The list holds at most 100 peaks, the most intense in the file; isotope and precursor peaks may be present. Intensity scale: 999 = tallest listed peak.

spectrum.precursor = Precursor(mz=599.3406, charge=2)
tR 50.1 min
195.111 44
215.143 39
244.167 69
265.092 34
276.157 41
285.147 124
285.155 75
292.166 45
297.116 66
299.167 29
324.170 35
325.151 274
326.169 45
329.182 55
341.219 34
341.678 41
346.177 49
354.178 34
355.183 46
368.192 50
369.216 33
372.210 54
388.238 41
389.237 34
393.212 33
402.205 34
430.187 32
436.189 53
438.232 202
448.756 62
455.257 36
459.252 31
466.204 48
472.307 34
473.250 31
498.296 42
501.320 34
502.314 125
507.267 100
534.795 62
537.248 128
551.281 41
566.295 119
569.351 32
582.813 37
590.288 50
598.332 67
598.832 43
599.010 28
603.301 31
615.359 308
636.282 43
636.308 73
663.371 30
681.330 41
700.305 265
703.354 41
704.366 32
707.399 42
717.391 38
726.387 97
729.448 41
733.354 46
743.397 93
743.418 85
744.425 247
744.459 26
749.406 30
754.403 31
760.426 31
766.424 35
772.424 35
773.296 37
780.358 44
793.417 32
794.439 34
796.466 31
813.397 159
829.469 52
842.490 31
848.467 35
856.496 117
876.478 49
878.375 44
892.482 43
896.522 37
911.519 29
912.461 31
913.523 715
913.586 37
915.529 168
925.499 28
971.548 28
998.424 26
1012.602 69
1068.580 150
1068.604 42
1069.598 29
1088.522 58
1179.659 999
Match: QGVGLQNIVNR [confident]
Modifications: none
Formula: C50H88N18O16
Theoretical neutral mass: 1196.6626 Da
Explained intensity: 31%
Backbone bonds with an ion: 7 of 10
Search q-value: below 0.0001
Measured neutral mass: 1196.667 Da
Stretches of unproven order: Q1-G2, V9-R11
Annotated peaks: b3 = 285.16 | b4-H2O = 324.17 | b4-NH3 = 325.15 | y6²⁺ = 372.21 | y3 = 388.24 | b5-NH3 = 438.23 | y8-NH3²⁺ = 448.76 | b5 = 455.26 | y4 = 501.32 | b6-NH3 = 566.30 | y5 = 615.36 | y6-NH3 = 726.39 | y6 = 743.42 | b8-NH3 = 793.42 | y7 = 856.50 | b9-NH3 = 892.48 | y8 = 913.52 | y9 = 1012.60
Probably co-isolated: LSSVLYASM(+15.99)GR, charge 2, m/z 600.31; its peaks: y5 = 537.25 | b6 = 663.37 | y6 = 700.31 | y7 = 813.40 | y8 = 912.46

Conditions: The specimen is from Flavobacterium johnsoniae. enzyme=trypsin. Spectra were acquired on timsTOF Pro.